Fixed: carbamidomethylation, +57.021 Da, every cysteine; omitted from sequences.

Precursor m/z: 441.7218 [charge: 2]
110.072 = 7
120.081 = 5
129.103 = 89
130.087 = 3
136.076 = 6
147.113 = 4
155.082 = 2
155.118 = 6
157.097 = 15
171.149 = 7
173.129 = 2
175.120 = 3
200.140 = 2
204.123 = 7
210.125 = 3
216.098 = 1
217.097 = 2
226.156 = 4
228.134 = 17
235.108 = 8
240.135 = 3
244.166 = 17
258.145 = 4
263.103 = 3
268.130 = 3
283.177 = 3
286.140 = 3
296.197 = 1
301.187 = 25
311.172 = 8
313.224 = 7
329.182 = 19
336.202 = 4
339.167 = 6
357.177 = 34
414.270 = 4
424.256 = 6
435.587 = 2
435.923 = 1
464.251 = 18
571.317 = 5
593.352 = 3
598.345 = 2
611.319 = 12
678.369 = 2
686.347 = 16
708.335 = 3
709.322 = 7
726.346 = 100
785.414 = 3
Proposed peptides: {"GVN[Deamidated]FYGPK": 0.99}
Precursor error: +0.8 ppm; Intensity explained: 62%; Source protein: DDB1- and CUL4-associated factor 8 (DCAF8, Q5TAQ9); Organism: Homo sapiens; Neutral mass: 881.429 Da; Residues the ladder does not order: G1-V2
Peak annotations: [(120.081, "imm F"), (129.103, "a2"), (130.087, "y1-NH3"), (136.076, "imm Y"), (147.113, "y1"), (155.082, "int. GP"), (157.097, "b2"), (226.156, "y2-H2O"), (235.108, "int. N[Deamidated]F-CO"), (244.166, "y2"), (263.103, "int. N[Deamidated]F"), (283.177, "y3-H2O"), (301.187, "y3"), (464.251, "y4"), (611.319, "y5"), (709.322, "y6-NH3"), (726.346, "y6")]

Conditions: The sample derives from Homo sapiens. The enzyme used for digestion was trypsin. Fragmentation = HCD.